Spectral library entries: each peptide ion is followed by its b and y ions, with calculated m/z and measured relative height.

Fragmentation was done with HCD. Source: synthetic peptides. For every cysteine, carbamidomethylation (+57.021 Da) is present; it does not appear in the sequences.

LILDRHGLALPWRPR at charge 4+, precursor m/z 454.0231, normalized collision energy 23
567.334   18 <y14+++>
533.319   3 <y9++>
529.639   100 <y13+++>
491.944   6 <y12+++>
453.602   8 <y11+++>
448.267   2 <y7++>
374.727   1 <b6++>
227.175   7 <b2>

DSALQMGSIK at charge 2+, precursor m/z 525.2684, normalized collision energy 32
847.471   56 <y8>
776.433   87 <y7>
663.349   100 <y6>
535.291   83 <y5>
404.250   40 <y4>
388.720   7 <y7++>
347.229   9 <y3>
274.103   67 <b3>
260.197   10 <y2>
203.066   33 <b2>
147.113   48 <y1>

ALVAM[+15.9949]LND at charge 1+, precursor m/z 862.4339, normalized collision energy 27
729.396   33 <b7>
678.313   24 <y6>
615.353   92 <b6>
579.244   55 <y5>
508.207   42 <y4>
502.269   100 <b5>
361.172   13 <y3>
355.234   22 <b4>
284.197   17 <b3>
185.128   7 <b2>

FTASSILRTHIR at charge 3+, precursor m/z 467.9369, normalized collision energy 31
627.867   56 <y11++>
577.344   100 <y10++>
541.825   20 <y9++>
526.310   2 <y4>
498.309   5 <y8++>
454.793   2 <y7++>
249.123   7 <b2>
175.119   7 <y1>

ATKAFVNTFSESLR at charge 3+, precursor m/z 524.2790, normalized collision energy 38
953.469   3 <y8>
839.426   8 <y7>
833.452   2 <b8>
738.378   24 <y6>
732.404   4 <b7>
618.361   9 <b6>
591.310   100 <y5>
519.293   10 <b5>
504.278   22 <y4>
417.229   1 <b8++>
375.235   30 <y3>
372.224   8 <b4>
301.187   4 <b3>
288.203   7 <y2>
175.119   27 <y1>
173.092   6 <b2>

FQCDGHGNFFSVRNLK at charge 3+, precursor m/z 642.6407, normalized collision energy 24
890.405   8 <b15++>
889.923   6 <y15++>
863.510   3 <y7>
825.894   100 <y14++>
745.879   17 <y13++>
716.441   8 <y6>
688.365   17 <y12++>
659.854   6 <y11++>
591.325   8 <y10++>
436.165   3 <b3>
276.134   33 <b2>
147.113   3 <y1>

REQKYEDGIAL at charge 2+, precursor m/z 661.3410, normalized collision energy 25
1190.580   4 <b10>
1006.459   7 <b8>
949.437   15 <b7>
834.410   11 <b6>
705.368   6 <b5>
617.314   4 <y6>
595.794   100 <b10++>
560.275   5 <b9++>
542.305   7 <b4>
503.733   5 <b8++>
475.222   13 <b7++>
417.709   3 <b6++>
414.210   8 <b3>
373.245   2 <y4>
353.188   5 <b5++>
286.151   3 <b2>
132.102   3 <y1>